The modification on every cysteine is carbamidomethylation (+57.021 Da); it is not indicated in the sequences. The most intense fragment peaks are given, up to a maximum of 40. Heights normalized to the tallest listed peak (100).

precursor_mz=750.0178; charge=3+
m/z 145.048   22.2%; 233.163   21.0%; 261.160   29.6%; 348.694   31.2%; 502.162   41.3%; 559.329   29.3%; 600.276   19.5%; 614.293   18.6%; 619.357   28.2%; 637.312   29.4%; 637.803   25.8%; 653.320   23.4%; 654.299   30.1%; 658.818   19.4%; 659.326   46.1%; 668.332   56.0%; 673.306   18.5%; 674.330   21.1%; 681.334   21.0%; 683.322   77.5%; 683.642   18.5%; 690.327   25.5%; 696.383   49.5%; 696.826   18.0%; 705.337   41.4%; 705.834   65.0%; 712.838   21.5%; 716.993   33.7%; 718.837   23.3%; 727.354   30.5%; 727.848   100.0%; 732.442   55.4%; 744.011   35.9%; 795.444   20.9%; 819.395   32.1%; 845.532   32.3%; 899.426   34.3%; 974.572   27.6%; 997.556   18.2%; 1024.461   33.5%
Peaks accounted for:
ion	m/z
y5	559.329
y6	696.383
y6^2	348.694
y7	795.444
y14^2	819.395
y15^2	899.426
y16^3	654.299
y17^2	1024.461
y18^3	716.993
parent-H2O^3	744.011
Top hit: VTSYCHETMTGWVHDVLGR (90%)
Mods: only the fixed ones; Monoisotopic mass: 2247.0201 Da; Precursor error: +5.1 ppm; Intensity explained: 25%; Bond coverage: 8 of 18; Observed mass: 2247.032 Da

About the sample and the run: The proteins were cleaved with trypsin. Mass spectrometer Orbitrap Fusion Lumos, fragmentation HCD.